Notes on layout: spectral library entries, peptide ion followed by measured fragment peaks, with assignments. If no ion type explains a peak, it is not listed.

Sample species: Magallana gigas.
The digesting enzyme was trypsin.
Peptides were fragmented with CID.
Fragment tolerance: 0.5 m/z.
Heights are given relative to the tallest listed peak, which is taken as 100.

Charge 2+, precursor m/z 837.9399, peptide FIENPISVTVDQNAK
460.4 11 y4
575.3 31 y5
674.4 16 y6
697.3 12 b6-NH3
708.0 13 y13 2+
714.4 15 b6
775.4 100 y7
776.4 11 y7 M+1
828.9 11 prec-H2O 2+
874.5 26 y8
882.4 20 b8-H2O
900.5 19 b8
961.5 47 y9
1083.6 19 b10-NH3
1154.6 73 y11-NH3
1155.6 30 y11-NH3 M+1
1171.6 79 y11
1198.6 10 b11-NH3
1285.7 22 y12
1414.7 12 y13
How sure: 99%

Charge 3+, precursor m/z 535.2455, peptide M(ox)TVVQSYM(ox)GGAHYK
249.2 14 b2
390.4 31 y7 2+
471.8 21 y8 2+
477.9 19 b8-H2O 2+
515.4 40 y9 2+ or b9 2+
579.4 36 y10 2+ or b11 2+
629.1 100 y11 2+
632.2 61 y6
633.4 11 y6 M+1
639.1 10 b12-H2O 2+
678.6 63 y12 2+
779.4 33 y7
How sure: 99%